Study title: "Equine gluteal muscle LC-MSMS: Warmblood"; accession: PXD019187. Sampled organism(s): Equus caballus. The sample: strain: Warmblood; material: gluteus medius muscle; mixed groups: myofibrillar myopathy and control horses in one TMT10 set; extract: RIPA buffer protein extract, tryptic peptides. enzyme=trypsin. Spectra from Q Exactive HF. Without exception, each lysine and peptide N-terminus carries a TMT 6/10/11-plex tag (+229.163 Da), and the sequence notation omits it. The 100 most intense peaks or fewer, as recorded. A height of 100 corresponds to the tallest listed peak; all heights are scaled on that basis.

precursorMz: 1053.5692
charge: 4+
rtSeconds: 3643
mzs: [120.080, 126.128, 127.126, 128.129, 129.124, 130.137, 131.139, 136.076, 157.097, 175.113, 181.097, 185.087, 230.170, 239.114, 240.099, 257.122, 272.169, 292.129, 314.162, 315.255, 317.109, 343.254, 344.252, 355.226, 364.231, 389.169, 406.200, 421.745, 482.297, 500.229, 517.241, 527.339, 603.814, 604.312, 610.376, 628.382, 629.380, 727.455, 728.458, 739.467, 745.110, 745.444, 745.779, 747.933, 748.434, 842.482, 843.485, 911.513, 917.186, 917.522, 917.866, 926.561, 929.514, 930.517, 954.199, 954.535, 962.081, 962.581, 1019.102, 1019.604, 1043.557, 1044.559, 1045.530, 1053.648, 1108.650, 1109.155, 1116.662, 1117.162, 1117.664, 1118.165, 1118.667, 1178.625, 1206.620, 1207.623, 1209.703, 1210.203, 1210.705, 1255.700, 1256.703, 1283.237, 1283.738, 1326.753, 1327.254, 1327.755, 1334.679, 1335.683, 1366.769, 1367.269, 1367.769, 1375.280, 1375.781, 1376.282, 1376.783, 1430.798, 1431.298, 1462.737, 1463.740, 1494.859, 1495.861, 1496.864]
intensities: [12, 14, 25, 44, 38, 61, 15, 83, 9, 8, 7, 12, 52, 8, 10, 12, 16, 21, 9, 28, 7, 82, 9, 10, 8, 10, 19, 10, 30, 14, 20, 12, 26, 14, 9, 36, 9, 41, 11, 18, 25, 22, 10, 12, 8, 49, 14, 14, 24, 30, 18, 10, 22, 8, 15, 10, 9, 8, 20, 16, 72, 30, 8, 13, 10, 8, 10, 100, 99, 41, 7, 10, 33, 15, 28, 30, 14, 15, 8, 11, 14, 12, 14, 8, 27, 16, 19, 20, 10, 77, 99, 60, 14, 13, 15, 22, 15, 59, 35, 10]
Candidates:
  IPSTVDSNYQQPSFGQPVNAKPSQSANAKPIPR, probability 99%
Theoretical neutral mass: 4210.2743 Da; Precursor mass error: -6.3 ppm; Explained intensity: 87%; Taxon: Equus caballus; Measured neutral mass: 4210.248 Da; Order not fixed by the main ion series: P2-S3, G15-Q16, P17-V18, P22-I31, P32-R33
Ion assignments: 120.080 (immonium F), 126.128 (tag reporter), 127.126 (tag reporter), 128.129 (tag reporter), 129.124 (tag reporter), 130.137 (tag reporter), 131.139 (tag reporter), 136.076 (immonium Y), 230.170 (cleaved tag), 257.122 (int. QQ), 272.169 (y2), 292.129 (int. YQ), 317.109 (int. DSN), 343.254 (b1), 344.252 (b1 isotope), 500.229 (int. PSTVD), 517.241 (int. YQQP), 527.339 (b3), 610.376 (b4-H2O), 628.382 (b4), 629.380 (b4 isotope), 727.455 (b5), 728.458 (b5 isotope), 739.467 (int. PVNAK), 745.110 (y17+++), 745.444 (y17+++ isotope), 745.779 (y17+++ 2nd isotope), 747.933 (y12++), 748.434 (y12++ isotope), 842.482 (b6), 843.485 (b6 isotope), 917.186 (y22+++), 917.522 (y22+++ isotope), 917.866 (y22+++ 2nd isotope), 926.561 (y13++), 929.514 (b7), 930.517 (b7 isotope), 962.081 (y14++), 962.581 (y14++ isotope), 1019.102 (y15++), 1019.604 (y15++ isotope), 1043.557 (b8), 1044.559 (b8 isotope), 1108.650 (y17-NH3++), 1109.155 (y17-NH3++ isotope), 1117.162 (y17++), 1117.664 (y17++ isotope), 1118.165 (y17++ 2nd isotope), 1118.667 (y17++ 3rd isotope), 1178.625 (a9), 1206.620 (b9), 1207.623 (b9 isotope), 1209.703 (y19++), 1210.203 (y19++ isotope), 1210.705 (y19++ 2nd isotope), 1283.237 (y20++), 1283.738 (y20++ isotope), 1326.753 (y21++), 1327.254 (y21++ isotope), 1327.755 (y21++ 2nd isotope), 1334.679 (b10), 1335.683 (b10 isotope), 1366.769 (y22-NH3++), 1367.269 (y22-NH3++ isotope), 1367.769 (y22-NH3++ 2nd isotope), 1375.280 (y22++), 1375.781 (y22++ isotope), 1376.282 (y22++ 2nd isotope), 1376.783 (y22++ 3rd isotope), 1430.798 (y23-NH3++), 1431.298 (y23-NH3++ isotope), 1462.737 (b11), 1463.740 (b11 isotope), 1494.859 (y12), 1495.861 (y12 isotope), 1496.864 (y12 2nd isotope)